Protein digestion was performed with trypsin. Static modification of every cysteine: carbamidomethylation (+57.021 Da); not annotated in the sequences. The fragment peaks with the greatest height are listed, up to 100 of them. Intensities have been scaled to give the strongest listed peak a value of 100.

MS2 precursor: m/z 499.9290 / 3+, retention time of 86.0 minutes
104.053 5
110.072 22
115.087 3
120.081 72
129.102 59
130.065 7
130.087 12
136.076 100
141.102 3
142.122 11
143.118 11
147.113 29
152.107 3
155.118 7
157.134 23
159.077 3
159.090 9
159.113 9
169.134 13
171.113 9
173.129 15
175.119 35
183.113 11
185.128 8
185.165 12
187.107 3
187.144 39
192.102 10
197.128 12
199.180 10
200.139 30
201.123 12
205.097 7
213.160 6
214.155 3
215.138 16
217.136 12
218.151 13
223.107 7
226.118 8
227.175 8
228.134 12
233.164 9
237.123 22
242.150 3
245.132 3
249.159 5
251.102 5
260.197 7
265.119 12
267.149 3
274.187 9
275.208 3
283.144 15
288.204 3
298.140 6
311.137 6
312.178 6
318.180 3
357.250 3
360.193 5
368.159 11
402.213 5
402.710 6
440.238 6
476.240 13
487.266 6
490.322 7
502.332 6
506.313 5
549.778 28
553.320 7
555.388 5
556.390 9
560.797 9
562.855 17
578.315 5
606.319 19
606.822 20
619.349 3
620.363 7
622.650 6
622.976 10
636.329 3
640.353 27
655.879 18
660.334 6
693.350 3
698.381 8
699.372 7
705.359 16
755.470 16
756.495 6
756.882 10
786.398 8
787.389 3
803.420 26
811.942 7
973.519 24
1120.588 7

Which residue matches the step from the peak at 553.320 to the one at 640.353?
A gap of 87.033 fits serine (S), residue mass 87.032.

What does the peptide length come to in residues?
12 residues in total.

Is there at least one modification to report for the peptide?
The answer is no.

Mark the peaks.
[(175.119, "y1"), (312.178, "y2"), (440.238, "y3"), (553.320, "y4"), (640.353, "y5"), (803.420, "y6"), (402.213, "y6^2"), (973.519, "y8"), (487.266, "y8^2"), (1120.588, "y9"), (560.797, "y9^2"), (215.138, "b2"), (786.398, "y6-NH3"), (197.128, "b2-H2O"), (360.193, "b3-H2O"), (187.144, "a2"), (318.180, "int FGL"), (368.159, "int YFG"), (110.072, "imm. H"), (120.081, "imm. F"), (136.076, "imm. Y")]

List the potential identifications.
LTYFGLYSLQHR, 90%

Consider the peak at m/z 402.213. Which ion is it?
Assignment for m/z 402.213: y6^2, i.e. the last 6 residues (YSLQHR), charge 2+.

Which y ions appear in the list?
y1, y2, y3, y4, y5, y6, y8 and y9.